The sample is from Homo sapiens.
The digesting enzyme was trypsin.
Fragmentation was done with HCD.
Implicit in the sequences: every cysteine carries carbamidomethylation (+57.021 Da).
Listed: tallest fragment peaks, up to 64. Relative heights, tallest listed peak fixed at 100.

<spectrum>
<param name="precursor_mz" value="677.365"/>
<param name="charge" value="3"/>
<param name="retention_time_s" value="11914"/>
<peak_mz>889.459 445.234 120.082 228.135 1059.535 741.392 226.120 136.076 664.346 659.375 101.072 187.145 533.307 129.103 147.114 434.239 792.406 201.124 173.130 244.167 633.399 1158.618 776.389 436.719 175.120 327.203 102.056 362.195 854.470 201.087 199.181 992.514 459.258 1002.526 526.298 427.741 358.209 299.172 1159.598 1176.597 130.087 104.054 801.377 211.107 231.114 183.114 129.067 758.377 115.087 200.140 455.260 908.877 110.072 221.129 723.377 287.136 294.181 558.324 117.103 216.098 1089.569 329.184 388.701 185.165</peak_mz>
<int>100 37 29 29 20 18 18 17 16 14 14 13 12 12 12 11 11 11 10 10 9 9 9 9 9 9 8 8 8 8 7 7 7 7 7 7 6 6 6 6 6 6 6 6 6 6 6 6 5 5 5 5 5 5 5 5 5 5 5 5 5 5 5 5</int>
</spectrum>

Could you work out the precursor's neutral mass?
With 1.00728 as the proton mass, (m/z − 1.00728) × 3 = 2029.073 Da.

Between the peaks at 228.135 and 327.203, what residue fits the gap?
A difference of 99.068 is observed; it matches valine (V), residue mass 99.068.

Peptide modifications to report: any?
No, none.

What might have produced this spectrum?
- VQVQASQLSSLPQMVASTR	secure, 99%

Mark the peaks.
101.07 Q immonium | 104.05 M immonium | 173.13 internal LS-28 | 175.12 y1 | 183.11 internal LS-18 | 200.14 a2 | 201.12 internal LS | 211.11 b2-17 | 216.10 internal SQ | 226.12 internal PQ | 228.14 b2 | 287.14 internal QAS | 299.17 internal VQA | 327.20 b3 | 329.18 internal SQL | 434.24 y4 | 436.72 y8-17(2+) | 445.23 y8(2+) | 455.26 b4 | 526.30 b5 | 533.31 y5 | 664.35 y6 | 723.38 b7-18 | 741.39 b7 | 792.41 y7 | 854.47 b8 | 889.46 y8 | 1002.53 y9 | 1089.57 y10 | 1159.60 y11-17 | 1176.60 y11